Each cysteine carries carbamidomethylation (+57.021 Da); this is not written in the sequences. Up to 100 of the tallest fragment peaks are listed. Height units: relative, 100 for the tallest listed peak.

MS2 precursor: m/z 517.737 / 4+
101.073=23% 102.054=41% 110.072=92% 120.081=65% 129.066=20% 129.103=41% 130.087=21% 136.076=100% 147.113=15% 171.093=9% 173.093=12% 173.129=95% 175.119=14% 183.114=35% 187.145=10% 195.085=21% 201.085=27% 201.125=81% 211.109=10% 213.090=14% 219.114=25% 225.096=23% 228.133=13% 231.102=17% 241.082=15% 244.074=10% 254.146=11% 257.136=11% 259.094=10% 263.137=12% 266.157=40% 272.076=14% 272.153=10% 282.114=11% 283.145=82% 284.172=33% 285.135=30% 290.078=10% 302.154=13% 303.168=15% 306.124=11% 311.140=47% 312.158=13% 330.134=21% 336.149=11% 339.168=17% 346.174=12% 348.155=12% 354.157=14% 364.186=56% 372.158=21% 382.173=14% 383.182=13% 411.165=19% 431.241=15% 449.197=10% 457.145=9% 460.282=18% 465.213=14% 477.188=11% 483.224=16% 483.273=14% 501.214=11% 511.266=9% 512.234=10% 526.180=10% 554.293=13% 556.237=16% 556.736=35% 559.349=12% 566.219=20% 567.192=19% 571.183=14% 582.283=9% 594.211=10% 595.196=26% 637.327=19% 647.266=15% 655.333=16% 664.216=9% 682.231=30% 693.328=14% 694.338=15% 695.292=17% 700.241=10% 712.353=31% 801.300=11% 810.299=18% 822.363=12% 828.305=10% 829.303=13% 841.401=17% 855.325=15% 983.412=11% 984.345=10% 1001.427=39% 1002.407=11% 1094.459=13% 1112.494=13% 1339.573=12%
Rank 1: TVYFAEEVQCEGHSFHK
Confidence in the match: confident
Formula: C92H130N24O29S | Theoretical neutral mass: 2066.9156 Da | Share of listed intensity explained: 58% | Bonds covered: 10 of 16 | Organism: Oryctolagus cuniculus | Measured neutral mass: 2066.919 Da
Matched peaks:
  101.073 Imm-Q
  102.054 Imm-E
  110.072 Imm-H
  120.081 Imm-F
  129.103 y1-H2O+
  130.087 y1-NH3+
  136.076 Imm-Y
  147.113 y1+
  173.129 a2+
  183.114 b2-H2O+
  201.125 b2+
  219.114 y5+++
  228.133 internal VQ
  241.082 internal EE-H2O
  259.094 internal EE
  263.137 internal VY
  283.145 internal YF-CO
  284.172 y2+
  285.135 internal FH
  311.140 internal YF
  346.174 b3-H2O+
  348.155 internal FAE
  364.186 b3+
  411.165 internal EGHS
  431.241 y3+
  501.214 y8++
  556.237 y9-H2O++
  556.736 y9-NH3++
  582.283 b5+
  637.327 y5-H2O+
  655.333 y5+
  693.328 b6-H2O+
  694.338 y6-H2O+
  712.353 y6+
  822.363 b7-H2O+
  841.401 y7+
  983.412 y8-H2O+
  1001.427 y8+
  1339.573 b11-NH3+

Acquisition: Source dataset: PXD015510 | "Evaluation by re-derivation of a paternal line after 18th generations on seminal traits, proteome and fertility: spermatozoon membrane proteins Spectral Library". Material from Oryctolagus cuniculus cuniculus was analysed. Sample conditions: strain: paternal line R; material: spermatozoa. The peptides come from proteins digested with trypsin. What were the spectra measured on? TripleTOF 5600.